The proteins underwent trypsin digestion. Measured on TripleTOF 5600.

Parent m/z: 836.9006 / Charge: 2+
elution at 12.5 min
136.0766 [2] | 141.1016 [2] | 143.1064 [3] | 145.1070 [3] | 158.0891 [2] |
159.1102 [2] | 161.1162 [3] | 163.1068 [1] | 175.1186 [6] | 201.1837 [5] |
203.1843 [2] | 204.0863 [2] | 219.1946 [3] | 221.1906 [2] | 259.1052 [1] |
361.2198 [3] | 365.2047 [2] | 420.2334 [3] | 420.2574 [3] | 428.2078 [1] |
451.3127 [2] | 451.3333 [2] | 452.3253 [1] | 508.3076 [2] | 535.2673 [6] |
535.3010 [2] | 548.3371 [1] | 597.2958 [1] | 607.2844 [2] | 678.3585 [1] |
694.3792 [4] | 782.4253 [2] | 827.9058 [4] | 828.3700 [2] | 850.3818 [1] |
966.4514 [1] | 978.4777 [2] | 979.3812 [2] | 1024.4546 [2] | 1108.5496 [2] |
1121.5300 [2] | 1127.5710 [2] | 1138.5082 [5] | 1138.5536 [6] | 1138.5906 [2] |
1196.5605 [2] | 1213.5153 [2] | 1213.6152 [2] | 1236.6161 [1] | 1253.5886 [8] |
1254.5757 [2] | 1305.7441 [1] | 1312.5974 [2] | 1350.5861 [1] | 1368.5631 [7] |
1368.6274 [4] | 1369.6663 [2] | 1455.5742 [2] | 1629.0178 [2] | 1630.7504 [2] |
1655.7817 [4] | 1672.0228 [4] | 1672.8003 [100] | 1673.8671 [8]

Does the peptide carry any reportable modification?
Yes, the following: an iTRAQ 8-plex tag on the N-terminus.

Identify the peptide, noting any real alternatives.
[iTRAQ8plex]-DDNSNEFSVSVR
Confidence: 99%
Not ruled out: none

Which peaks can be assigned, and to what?
y1 (175.1186), y3 (361.2198), y6 (694.3792), y10 (1138.5536), y11 (1253.5886), b1 (420.2334), b2 (535.2673), b5 (850.3818), b8 (1213.5153), b9 (1312.5974), y10-NH3 (1121.5300), precursor-H2O 2+ (827.9058), precursor (1672.8003)

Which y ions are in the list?
y1, y3, y6, y10 and y11.